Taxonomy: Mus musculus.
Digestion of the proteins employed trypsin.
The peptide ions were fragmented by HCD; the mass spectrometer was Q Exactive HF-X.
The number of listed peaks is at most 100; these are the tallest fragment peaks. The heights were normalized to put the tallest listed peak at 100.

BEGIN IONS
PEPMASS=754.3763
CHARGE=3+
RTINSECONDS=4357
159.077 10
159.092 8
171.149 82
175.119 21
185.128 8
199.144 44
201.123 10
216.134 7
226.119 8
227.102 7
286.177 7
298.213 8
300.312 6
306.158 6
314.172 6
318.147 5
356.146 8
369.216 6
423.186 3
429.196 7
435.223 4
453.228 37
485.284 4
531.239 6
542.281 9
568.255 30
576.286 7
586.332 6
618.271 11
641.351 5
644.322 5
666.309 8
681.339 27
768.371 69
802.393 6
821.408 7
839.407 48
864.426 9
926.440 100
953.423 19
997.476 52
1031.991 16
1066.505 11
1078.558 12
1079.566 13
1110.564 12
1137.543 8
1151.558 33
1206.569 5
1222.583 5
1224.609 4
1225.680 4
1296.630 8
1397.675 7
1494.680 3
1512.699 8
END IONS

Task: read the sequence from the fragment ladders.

The precursor appears at m/z 754.3763 with charge 3+; its neutral mass is 2260.107 Da.

With water plus a proton (19.018) as the starting point, the y ladder from the C-terminus reads:
y1 175.119: +156.101 = R
y2 306.158: +131.039 = M
y3 453.228: +147.070 = F
y4 568.255: +115.027 = D
y5 681.339: +113.084 = L/I
y6 768.371: +87.032 = S
y7 839.407: +71.036 = A
y8 926.440: +87.033 = S
y9 997.476: +71.036 = A
y10 1110.564: +113.088 = L/I
y? 1296.630: +186.066 = a gap consistent with W, or A + D, or E + G
y? 1397.675: +101.045 = T
y? 1512.699: +115.024 = D
MH+ - last y ion: 748.42 = an unread stretch

b ions read from the N-terminal end; the starting point is a proton (1.007):
b2 199.144: +198.137 = perhaps V + V
b3 286.177: +87.033 = S
b? 1151.558: +865.381 = an unread stretch

From b 286.177, y 1512.699 and the neutral mass: 463.25 = an unread stretch

From these steps alone: {198.137}S{463.25}DT{186.066}LASASLDFMR. Any L could be I.

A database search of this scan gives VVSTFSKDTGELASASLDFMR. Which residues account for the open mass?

- VV: calculated 198.137, observed 198.137
- TFSK: calculated 463.243, observed 463.25
- GE: calculated 186.064, observed 186.066
The peptide's calculated mass is 2260.105 Da.

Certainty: very strong, 99%
Ions assigned: {"175.119": "y1", "306.158": "y2", "453.228": "y3", "568.255": "y4", "681.339": "y5", "768.371": "y6", "839.407": "y7", "926.440": "y8", "997.476": "y9", "1110.564": "y10", "1296.630": "y12", "1397.675": "y13", "1512.699": "y14", "1031.991": "y19^2", "199.144": "b2", "286.177": "b3", "1151.558": "b11", "576.286": "b11^2", "1222.583": "y11-17", "1494.680": "y14-18", "369.216": "b4-18", "171.149": "a2", "159.077": "int. TG", "185.128": "int. LA", "201.123": "int. SL", "216.134": "int. SK", "314.172": "int. ELA", "423.186": "int. STFS", "435.223": "int. VSTF"}